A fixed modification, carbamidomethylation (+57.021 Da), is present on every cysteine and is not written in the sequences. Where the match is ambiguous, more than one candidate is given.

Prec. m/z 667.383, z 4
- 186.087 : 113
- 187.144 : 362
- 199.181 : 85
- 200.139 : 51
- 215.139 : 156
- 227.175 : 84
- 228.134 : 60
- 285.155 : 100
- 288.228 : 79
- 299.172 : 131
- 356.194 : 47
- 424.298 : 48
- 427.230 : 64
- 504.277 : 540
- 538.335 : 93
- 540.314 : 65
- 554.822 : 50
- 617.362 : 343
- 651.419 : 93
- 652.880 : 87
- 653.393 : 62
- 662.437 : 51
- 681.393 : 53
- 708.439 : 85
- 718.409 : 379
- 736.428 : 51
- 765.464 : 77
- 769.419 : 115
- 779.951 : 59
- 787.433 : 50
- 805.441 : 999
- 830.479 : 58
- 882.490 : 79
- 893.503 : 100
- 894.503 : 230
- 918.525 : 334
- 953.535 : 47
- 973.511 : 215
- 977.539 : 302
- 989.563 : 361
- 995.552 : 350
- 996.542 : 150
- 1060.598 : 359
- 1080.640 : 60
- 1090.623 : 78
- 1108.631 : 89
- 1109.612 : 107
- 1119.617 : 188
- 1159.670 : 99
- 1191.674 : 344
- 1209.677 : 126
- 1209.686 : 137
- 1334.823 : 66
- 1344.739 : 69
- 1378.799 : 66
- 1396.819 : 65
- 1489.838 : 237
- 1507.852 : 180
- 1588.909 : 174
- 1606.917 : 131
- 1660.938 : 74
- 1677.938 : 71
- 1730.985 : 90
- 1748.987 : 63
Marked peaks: 504.277 y5 | 617.362 y6 | 718.409 y7 | 805.441 y8 | 918.525 y9 | 989.563 y10 | 1060.598 y11 | 1159.670 y12 | 1344.739 y14 | 779.951 y16 2+ | 538.335 b5 | 651.419 b6 | 708.439 b7 | 765.464 b8 | 894.503 b9 | 995.552 b10 | 1108.631 b11 | 554.822 b11 2+ | 1209.686 b12 | 1507.852 b15 | 1606.917 b16 | 1748.987 b18 | 787.433 y8-H2O | 977.539 b10-H2O | 1090.623 b11-H2O | 1191.674 b12-H2O | 652.880 b13-H2O 2+ | 681.393 b14-H2O 2+ | 1489.838 b15-H2O | 1588.909 b16-H2O | 1660.938 b17-NH3 | 830.479 b17-H2O 2+ | 1730.985 b18-H2O | 1080.640 a11 | 186.087 internal GQ | 187.144 internal TL-CO | 200.139 internal NL-CO | 215.139 internal TL | 228.134 internal NL | 285.155 internal NLG | 299.172 internal IGQ | 356.194 internal GQVA
Proposed peptide: KPVVNLGGETLTIGQVAAISTIGNSVK
Confidence in the match: very high
Molecular formula: C117H204N32O38 | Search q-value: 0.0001

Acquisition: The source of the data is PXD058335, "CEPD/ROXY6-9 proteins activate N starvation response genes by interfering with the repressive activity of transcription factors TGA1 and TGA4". The sample originates from Arabidopsis thaliana. Experimental condition: strain: Col-0; material: root; treatment: biotin 150 µM, 1 h; extract: streptavidin pull-down of biotinylated proteins. The digestion used trypsin. Which instrument? Q Exactive HF. Fragment peaks have been charge-reduced to 1+ wherever their charge could be determined.